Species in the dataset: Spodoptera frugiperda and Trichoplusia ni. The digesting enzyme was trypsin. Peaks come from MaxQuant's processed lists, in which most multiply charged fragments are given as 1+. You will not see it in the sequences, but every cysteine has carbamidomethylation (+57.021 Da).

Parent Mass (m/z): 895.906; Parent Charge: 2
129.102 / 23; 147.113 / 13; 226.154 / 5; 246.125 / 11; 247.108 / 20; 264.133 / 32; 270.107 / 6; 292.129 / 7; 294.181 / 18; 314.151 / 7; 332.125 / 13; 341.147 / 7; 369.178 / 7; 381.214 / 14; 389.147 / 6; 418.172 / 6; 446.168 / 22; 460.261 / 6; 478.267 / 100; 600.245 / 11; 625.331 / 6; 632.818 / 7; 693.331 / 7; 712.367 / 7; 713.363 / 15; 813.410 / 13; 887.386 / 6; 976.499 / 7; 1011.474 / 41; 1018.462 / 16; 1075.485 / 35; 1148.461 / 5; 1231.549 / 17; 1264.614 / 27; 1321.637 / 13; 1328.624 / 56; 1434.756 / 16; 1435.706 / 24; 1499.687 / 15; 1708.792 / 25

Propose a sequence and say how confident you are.
QYGGGPGVDM[+15.9949]TSFPSFK, 0.99

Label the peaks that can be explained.
478.267 (y4), 1328.624 (y12), 1011.474 (y9-CH4SO), 1075.485 (y9), 264.133 (a2), 1264.614 (y12-CH4SO), 129.102 (y1-H2O), 446.168 (b5-NH3), 294.181 (y2), 1231.549 (y11), 1499.687 (y15), 381.214 (y3), 1321.637 (y13-CH4SO), 147.113 (y1), 813.410 (y7), 332.125 (b3-NH3), 600.245 (b7-NH3), 369.178 (PGVD internal), 712.367 (y6), 292.129 (b2), 693.331 (y13²⁺), 625.331 (y5), 460.261 (y4-H2O), 389.147 (b4-NH3), 887.386 (precursor-NH3²⁺), 1148.461 (b12-H2O)

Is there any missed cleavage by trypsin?
The peptide contains none.

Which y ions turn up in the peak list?
y1, y2, y3, y4, y5, y6, y7, y9, y11, y12, y13 and y15.

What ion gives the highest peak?
The peak at m/z 478.267 comes from y4, that is, the last 4 residues (PSFK), charge 1+.